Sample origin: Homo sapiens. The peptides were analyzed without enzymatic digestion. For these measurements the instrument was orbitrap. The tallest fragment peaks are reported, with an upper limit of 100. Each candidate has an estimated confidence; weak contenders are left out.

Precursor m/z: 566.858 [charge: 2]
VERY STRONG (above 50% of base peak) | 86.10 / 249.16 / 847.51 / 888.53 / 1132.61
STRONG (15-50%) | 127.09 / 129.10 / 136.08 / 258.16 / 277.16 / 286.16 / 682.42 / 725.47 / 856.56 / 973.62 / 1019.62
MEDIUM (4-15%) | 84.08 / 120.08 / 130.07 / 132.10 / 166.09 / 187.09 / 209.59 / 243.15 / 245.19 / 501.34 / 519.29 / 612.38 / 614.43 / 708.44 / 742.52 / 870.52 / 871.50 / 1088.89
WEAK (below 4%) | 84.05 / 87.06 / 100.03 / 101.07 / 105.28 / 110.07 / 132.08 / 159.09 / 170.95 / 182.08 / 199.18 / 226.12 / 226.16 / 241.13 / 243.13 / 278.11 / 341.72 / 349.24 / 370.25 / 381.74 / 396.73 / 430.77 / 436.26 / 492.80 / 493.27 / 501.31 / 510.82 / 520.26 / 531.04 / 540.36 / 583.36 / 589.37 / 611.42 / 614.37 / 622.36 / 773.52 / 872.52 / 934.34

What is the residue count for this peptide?
It has 9 residues.

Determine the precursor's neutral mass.
Multiplying (m/z − 1.00728) by 2 gives a neutral mass of 1131.701 Da.

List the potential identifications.
IYNKIKQII 99%

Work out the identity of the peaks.
132.10 (y1); 245.19 (y2); 501.34 (y4); 614.43 (y5); 742.52 (y6); 856.56 (y7); 1019.62 (y8); 277.16 (b2); 519.29 (b4); 888.53 (b7); 501.31 (b8++); 614.37 (b5-H2O); 870.52 (b7-H2O); 871.50 (b7-NH3); 492.80 (b8-NH3++); 249.16 (a2); 243.15 (int(NK)); 278.11 (int(YN)); 370.25 (int(IKQ)); 84.05 (Q-NH3 immonium); 84.08 (K-NH3 immonium); 86.10 (L/I immonium); 87.06 (N immonium); 101.07 (Q immonium); 136.08 (Y immonium)

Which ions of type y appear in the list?
y1, y2, y4, y5, y6, y7 and y8.

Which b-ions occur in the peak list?
b2, b4, b7 and b8.

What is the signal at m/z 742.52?
The identity of the m/z 742.52 peak is y6: the last 6 residues (KIKQII), charge 1+.